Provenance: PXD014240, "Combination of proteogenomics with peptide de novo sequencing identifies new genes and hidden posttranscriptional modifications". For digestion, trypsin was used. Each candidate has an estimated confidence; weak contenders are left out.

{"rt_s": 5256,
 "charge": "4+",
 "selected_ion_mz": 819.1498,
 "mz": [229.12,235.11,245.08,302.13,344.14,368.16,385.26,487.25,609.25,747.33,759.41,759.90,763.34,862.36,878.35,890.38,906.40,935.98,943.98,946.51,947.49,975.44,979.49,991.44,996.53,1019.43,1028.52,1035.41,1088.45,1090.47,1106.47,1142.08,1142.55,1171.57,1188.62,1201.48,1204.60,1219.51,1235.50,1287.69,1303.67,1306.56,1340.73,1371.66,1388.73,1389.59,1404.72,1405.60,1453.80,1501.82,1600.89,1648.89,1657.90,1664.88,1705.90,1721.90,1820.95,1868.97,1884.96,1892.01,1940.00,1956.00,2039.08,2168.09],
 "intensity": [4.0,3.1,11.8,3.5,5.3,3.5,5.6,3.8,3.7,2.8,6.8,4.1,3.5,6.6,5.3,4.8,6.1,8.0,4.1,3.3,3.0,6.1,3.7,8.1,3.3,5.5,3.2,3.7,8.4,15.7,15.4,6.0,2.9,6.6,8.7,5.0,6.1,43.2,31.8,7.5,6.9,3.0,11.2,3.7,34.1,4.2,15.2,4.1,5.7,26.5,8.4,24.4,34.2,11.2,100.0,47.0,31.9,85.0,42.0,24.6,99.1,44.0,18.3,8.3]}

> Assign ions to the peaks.
235.11 internal AY | 245.08 internal DE | 302.13 b3 | 344.14 internal DLD | 368.16 internal YGF | 385.26 y3 | 487.25 b5 | 609.25 b11-18^2 | 763.34 b7 | 878.35 b8 | 991.44 b9 | 1088.45 b10-18 | 1106.47 b10 | 1142.08 y20^2 | 1171.57 y10-17 | 1188.62 y10 | 1235.50 b11 | 1287.69 y11 | 1388.73 y12 | 1405.60 b13 | 1501.82 y13 | 1648.89 y14 | 1705.90 y15 | 1868.97 y16 | 1940.00 y17 | 2039.08 y18 | 2168.09 y19

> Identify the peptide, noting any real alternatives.
AETGKEM[Oxidation]DLDEVAYGFLTVANETMTRPIR 99%

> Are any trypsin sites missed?
1: after K5.

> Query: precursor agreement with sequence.
The calculated m/z is 819.1496, so the error is +0.2 ppm.

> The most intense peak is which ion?
m/z 1705.90 is labelled y15, which refers to the last 15 residues (GFLTVANETMTRPIR), charge 1+.

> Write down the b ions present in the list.
b3, b5, b7, b8, b9, b10, b11 and b13.